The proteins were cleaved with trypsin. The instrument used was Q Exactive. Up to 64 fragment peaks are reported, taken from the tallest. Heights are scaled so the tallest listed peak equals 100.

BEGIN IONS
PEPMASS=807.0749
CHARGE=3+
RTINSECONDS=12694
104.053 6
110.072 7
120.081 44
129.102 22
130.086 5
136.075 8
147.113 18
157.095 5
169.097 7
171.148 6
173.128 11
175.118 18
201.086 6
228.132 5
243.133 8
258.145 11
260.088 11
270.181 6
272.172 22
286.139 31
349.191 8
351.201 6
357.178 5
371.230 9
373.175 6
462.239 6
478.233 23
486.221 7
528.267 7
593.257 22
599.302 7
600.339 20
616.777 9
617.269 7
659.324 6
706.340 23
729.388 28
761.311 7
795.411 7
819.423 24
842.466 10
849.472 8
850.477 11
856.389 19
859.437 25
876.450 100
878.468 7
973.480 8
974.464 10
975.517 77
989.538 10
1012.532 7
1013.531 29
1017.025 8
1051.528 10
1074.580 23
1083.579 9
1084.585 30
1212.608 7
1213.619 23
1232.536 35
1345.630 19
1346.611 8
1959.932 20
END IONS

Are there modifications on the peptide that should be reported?
Nope.

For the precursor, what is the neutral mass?
Evaluating 3 × (m/z − 1.00728) gives 2418.203 Da.

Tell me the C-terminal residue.
Lysine (K)

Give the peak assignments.
147.113 = y(1), 349.191 = y(3), 478.233 = y(4), 593.257 = y(5), 706.340 = y(6), 819.423 = y(7), 876.450 = y(8), 975.517 = y(9), 1074.580 = y(10), 201.086 = b(2), 761.311 = b(7), 973.480 = b(9), 1232.536 = b(12), 616.777 = b(12)^2, 1345.630 = b(13), 129.102 = y(1)-H2O, 130.086 = y(1)-NH3, 856.389 = b(8)-H2O, 157.095 = internal VG, 243.133 = internal EL, 260.088 = internal SDG, 270.181 = internal GLV, 286.139 = internal DGL, 104.053 = immonium M

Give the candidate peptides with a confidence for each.
EAMDKGELVSDGLVVGLIDEAMK (confidence 99%)

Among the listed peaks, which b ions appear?
b2, b7, b9, b12 and b13.

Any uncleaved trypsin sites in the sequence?
Number missed: 1, directly after K5.

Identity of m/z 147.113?
The ion y(1) gives the peak at m/z 147.113; it corresponds to the last residue (K), charge 1+.